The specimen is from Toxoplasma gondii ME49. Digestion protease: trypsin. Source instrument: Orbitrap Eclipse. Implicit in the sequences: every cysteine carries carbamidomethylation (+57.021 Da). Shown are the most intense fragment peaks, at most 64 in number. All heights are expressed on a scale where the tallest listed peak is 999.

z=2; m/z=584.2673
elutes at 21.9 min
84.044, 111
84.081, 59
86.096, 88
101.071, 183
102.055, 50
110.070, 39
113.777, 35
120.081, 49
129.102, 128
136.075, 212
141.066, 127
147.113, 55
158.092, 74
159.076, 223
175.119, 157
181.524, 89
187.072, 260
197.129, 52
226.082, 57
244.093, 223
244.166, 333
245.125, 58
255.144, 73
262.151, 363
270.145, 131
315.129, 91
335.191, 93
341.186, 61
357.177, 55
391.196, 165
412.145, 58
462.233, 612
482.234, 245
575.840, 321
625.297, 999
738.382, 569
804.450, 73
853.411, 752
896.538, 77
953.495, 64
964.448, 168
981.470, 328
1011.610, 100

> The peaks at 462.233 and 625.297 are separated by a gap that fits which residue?
For a gap of 163.064, the match is tyrosine (Y), with residue mass 163.063.

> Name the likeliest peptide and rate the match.
GEQDLYAESR, 99%

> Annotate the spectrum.
immonium E-H2O 84.044, immonium L/I 86.096, immonium Q 101.071, immonium E 102.055, immonium Y 136.075, y1-NH3 158.092, a2 159.076, y1 175.119, b2 187.072, int QD 244.093, y2-NH3 245.125, y2 262.151, b3 315.129, int QDL 357.177, y3 391.196, b4-H2O 412.145, y4 462.233, y8-H2O++ 482.234, y5 625.297, y6 738.382, y7 853.411, y8-NH3 964.448, y8 981.470

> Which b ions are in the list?
b2 and b3.

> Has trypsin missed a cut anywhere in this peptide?
There are none.